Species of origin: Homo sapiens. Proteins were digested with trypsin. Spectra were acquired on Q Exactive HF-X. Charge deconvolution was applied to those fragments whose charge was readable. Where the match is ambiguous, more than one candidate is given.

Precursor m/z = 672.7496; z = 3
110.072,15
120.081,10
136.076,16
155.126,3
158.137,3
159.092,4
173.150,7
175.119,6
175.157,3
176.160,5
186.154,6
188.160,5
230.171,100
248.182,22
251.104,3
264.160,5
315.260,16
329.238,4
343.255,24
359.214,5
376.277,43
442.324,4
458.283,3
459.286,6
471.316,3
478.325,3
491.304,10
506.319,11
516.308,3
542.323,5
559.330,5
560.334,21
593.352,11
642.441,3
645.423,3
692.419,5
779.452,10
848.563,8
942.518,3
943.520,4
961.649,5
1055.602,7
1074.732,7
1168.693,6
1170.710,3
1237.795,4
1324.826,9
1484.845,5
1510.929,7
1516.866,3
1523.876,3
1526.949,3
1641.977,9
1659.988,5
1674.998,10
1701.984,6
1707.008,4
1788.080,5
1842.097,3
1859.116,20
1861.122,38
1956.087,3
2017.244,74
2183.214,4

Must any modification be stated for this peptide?
Yes. The peptide carries the following: a TMT 6/10/11-plex tag on the N-terminus, a TMT 6/10/11-plex tag on K9 and a TMT 6/10/11-plex tag on K11.

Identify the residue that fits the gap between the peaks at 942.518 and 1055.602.
Gap of 113.084 observed, consistent with residue mass 113.084 for leucine or isoleucine (L/I).

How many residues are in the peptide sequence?
The peptide has 11 residues.

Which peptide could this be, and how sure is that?
(tmt)-LYSVSYLLK(tmt)DK(tmt), almost certain

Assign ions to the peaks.
230.17 [whole tag], 376.28 [y1], 343.26 [b1], 315.26 [a1], 136.08 [immonium Y], 506.32 [b2], 593.35 [b3], 491.30 [y2], 779.45 [b5], 1324.83 [y7], 848.56 [y3], 1074.73 [y5], 1055.60 [b7], 1510.93 [y9], 1168.69 [b8], 961.65 [y4], 692.42 [b4], 1237.80 [y6], 478.33 [a2], 942.52 [b6]

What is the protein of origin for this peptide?
Filamin-A (FLNA, P21333), residues 2613 to 2623.

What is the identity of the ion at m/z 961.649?
You are looking at y4 at m/z 961.649, which corresponds to the last 4 residues (LKDK), charge 1+.